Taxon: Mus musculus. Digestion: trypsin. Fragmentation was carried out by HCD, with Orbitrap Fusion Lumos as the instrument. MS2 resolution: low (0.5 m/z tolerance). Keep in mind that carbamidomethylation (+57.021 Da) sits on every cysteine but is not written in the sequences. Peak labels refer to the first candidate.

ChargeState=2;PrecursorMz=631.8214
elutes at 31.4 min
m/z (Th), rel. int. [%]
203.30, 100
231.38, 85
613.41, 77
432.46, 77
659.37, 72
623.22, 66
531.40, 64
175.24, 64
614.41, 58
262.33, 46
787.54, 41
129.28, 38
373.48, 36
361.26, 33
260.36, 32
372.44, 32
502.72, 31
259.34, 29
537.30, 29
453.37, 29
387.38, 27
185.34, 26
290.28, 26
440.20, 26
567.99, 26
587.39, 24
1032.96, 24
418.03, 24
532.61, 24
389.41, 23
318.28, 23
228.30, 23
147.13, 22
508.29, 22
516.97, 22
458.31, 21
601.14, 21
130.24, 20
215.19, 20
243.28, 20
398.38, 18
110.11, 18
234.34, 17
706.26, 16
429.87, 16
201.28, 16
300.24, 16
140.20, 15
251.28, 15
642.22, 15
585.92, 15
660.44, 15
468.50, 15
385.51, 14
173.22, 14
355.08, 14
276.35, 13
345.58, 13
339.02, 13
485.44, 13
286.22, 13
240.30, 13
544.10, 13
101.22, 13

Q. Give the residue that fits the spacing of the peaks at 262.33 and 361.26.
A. The observed gap, 98.93, agrees with the residue mass of valine (V), 99.07.

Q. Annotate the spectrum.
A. y1 = 175.24, y2 = 262.33, y3 = 361.26, y4 = 432.46, y5 = 531.40, y6 = 659.37, y7 = 787.54, y8(2+) = 429.87, y10(2+) = 516.97, b2 = 231.38, b3 = 318.28, b3-18 = 300.24, b4-18 = 387.38, b5-18 = 458.31, b6-17 = 587.39, a2 = 203.30, a3 = 290.28, prec-18(2+) = 623.22, y6+i = 660.44

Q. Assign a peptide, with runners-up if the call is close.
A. TESSAQQVAVSR
ID confidence: high
Next best: none

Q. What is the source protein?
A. Bromodomain-containing protein 2 (Brd2, Q7JJ13), residues 759 to 770.

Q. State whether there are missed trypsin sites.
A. It has none.